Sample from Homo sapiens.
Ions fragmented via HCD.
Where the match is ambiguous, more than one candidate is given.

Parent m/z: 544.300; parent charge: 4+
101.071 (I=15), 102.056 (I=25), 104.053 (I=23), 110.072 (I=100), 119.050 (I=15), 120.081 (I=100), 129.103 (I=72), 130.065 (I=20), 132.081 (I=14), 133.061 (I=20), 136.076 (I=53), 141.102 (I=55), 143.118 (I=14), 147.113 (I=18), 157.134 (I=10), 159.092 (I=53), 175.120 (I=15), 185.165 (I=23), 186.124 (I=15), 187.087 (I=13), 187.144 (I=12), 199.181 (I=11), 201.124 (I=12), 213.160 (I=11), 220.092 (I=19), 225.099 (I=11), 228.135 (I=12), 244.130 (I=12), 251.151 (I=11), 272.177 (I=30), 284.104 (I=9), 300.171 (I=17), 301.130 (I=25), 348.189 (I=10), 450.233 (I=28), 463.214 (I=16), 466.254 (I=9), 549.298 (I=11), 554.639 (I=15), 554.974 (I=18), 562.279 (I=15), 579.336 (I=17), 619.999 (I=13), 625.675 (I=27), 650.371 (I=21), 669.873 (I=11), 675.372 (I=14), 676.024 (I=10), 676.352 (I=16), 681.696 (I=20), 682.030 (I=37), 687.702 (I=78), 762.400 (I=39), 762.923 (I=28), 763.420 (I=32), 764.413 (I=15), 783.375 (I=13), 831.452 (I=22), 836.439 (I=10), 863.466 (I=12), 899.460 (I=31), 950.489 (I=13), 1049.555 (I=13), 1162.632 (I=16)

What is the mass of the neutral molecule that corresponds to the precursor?
2173.171 Da = 4 × (m/z − 1.00728).

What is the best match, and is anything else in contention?
IWNVHSVLNVLHSLVDKSN
Confidence: 99%

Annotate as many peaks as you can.
133.061 → y1
220.092 → y2
348.189 → y3
463.214 → y4
562.279 → y5
675.372 → y6
762.400 → y7
899.460 → y8
450.233 → y8++
669.873 → y12++
762.923 → y14++
831.452 → y15++
554.639 → y15+++
625.675 → y17+++
687.702 → y18+++
300.171 → b2
836.439 → b7
1162.632 → b10
272.177 → a2
185.165 → internal-VL-CO
201.124 → internal-SL
213.160 → internal-VL
225.099 → internal-HS
228.135 → internal-LN
244.130 → internal-DK
251.151 → internal-LH
301.130 → internal-WN
110.072 → imm. H
159.092 → imm. W
554.974 → y15+++ isotope
763.420 → y14++ isotope

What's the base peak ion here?
The peak at m/z 110.072 comes from imm. H, that is, the immonium ion of histidine.

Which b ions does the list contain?
b2, b7 and b10.

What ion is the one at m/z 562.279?
That's y5 at m/z 562.279, in other words the last 5 residues (VDKSN), charge 1+.

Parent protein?
Eukaryotic translation initiation factor 3 subunit L (EIF3L, Q9Y262), residues 221 to 239.